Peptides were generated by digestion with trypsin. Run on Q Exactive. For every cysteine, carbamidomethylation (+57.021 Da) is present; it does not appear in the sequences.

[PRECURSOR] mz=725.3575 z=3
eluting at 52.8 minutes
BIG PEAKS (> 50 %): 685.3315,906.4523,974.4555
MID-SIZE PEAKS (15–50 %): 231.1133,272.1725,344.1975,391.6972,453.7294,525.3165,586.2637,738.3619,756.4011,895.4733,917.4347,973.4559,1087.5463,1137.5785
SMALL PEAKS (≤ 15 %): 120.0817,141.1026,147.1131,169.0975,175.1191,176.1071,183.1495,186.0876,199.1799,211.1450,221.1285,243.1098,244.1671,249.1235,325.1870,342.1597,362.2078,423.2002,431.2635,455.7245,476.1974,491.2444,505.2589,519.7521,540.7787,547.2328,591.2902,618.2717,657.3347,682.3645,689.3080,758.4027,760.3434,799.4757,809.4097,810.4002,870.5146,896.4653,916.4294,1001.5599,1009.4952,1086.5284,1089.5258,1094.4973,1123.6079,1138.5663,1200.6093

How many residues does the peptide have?
21 residues.

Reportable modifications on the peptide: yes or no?
None to report.

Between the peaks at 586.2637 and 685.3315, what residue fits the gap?
The interval measures 99.0678 and matches valine (V), residue mass 99.0684.

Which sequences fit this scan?
VYHADVPINAGMPAFCAAAAK, 99%

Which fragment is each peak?
147.1131 (y1), 431.2635 (y5), 591.2902 (y6), 738.3619 (y7), 809.4097 (y8), 906.4523 (y9), 453.7294 (y9(2+)), 586.2637 (b5), 685.3315 (b6), 391.6972 (b7(2+)), 895.4733 (b8), 505.2589 (b9(2+)), 540.7787 (b10(2+)), 1137.5785 (b11), 657.3347 (a6), 141.1026 (int. PA-28), 169.0975 (int. PA), 183.1495 (int. PI-28), 186.0876 (int. NA), 211.1450 (int. PI), 243.1098 (int. NAG), 325.1870 (int. PIN), 423.2002 (int. HADV), 476.1974 (int. PAFC), 547.2328 (int. PAFCA), 618.2717 (int. PAFCAA), 120.0817 (immonium F)
Probably mixed in: FTLLGCGSSPGVPR [z=2] - 175.1191 (y1), 249.1235 (b2), 272.1725 (y2), 362.2078 (b3), 525.3165 (y5), 756.4011 (y8), 916.4294 (y9), 973.4559 (y10)